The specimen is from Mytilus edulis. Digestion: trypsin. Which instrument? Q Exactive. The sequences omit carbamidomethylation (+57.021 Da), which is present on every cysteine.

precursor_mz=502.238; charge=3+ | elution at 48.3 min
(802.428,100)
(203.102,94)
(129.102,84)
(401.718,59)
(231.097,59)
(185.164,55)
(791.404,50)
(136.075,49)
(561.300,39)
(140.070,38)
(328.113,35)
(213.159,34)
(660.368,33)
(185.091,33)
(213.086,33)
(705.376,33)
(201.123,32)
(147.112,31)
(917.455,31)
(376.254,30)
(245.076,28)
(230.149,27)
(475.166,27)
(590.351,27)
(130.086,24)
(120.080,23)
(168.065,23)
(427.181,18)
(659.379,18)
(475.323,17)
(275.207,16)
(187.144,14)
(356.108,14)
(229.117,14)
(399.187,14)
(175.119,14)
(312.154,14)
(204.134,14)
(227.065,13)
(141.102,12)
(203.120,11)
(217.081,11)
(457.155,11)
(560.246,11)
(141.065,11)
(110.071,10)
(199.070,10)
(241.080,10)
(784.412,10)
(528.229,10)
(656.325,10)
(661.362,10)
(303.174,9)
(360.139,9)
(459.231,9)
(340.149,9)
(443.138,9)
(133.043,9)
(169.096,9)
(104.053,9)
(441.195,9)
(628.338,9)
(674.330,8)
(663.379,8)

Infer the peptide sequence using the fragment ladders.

With a charge of 3+, the precursor at m/z 502.238 amounts to 1503.692 Da as a neutral molecule.

y series read C-terminus first; origin at water plus a proton (19.018):
y1 147.112: +128.094 = K
y2 275.207: +128.095 = K
y3 376.254: +101.047 = T
y4 475.323: +99.069 = V
y5 590.351: +115.028 = D
y6 705.376: +115.025 = D
y7 802.428: +97.052 = P
y8 917.455: +115.027 = D
From the last y ion to the intact peptide (MH+): 587.24 = a gap, not read here

With a proton (1.007) as the starting point, the b ladder from the N-terminus reads:
b2 231.097: +230.090 = tentatively E + T, or M + V, order unknown
b3 360.139: +129.042 = E
b4 475.166: +115.027 = D

The complement of y 917.455 lies 113.09 from b 475.166: L/I

Result: <gap 230.090>EDLDPDDVTKK, incomplete where a mass is shown. L = Leu or Ile.

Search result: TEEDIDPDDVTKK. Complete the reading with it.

TE accounts for the 230.090 gap (calc. 230.090).
Its calculated mass is 1503.694 Da, and the precursor gives 1503.692.

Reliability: 99%
Interpreted peaks:
y(7) 802.428
a(2) 203.102
y(1)-H2O 129.102
y(7)++ 401.718
b(2) 231.097
internal-DPD 328.113
b(2)-H2O 213.086
y(6) 705.376
y(1) 147.112
y(8) 917.455
y(3) 376.254
b(4) 475.166
y(5) 590.351
y(1)-NH3 130.086
internal-PDDV 427.181
y(4) 475.323
y(2) 275.207
b(4)-H2O 457.155
y(7)-H2O 784.412
internal-PDDVT 528.229
internal-PDDVTK 656.325
b(3) 360.139
y(8)++ 459.231
internal-DPDD 443.138
internal-DIDP 441.195